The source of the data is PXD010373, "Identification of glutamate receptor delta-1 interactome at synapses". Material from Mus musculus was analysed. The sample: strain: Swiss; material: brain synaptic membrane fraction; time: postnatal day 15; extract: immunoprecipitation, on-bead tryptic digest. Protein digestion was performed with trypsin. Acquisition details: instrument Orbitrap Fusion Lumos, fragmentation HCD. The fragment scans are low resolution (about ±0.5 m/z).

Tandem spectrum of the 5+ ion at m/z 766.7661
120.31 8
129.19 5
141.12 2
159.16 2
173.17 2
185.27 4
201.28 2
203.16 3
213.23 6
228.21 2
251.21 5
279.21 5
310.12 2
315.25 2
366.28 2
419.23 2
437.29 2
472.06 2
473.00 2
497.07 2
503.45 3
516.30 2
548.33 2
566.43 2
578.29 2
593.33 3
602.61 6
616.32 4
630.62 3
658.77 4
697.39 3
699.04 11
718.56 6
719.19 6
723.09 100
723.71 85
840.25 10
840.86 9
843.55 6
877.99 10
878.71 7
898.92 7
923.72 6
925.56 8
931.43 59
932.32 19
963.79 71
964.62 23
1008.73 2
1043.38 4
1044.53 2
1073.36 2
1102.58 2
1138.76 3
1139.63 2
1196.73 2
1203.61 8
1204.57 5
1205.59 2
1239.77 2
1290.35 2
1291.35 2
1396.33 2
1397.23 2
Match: FMVQSMFAPPDTSDMEAVWKEAKPEDLMDSKLR
Assignment confidence: 90%
Modifications: none; Calculated monoisotopic mass: 3828.7871 Da; Bonds covered: 11 of 32; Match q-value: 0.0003; Taxon: Mus musculus; Precursor neutral mass: 3828.794 Da
Peak identities:
963.79,y25^3+
931.43,y24^3+
1203.61,y10
120.31,Imm-F
923.72,y15^2+
1204.57,y10 13C
251.21,a2
279.21,b2
503.45,y4
593.33,b5
1138.76,y19^2+
1008.73,y17^2+
1290.35,y22^2+
1073.36,y18^2+
159.16,Imm-W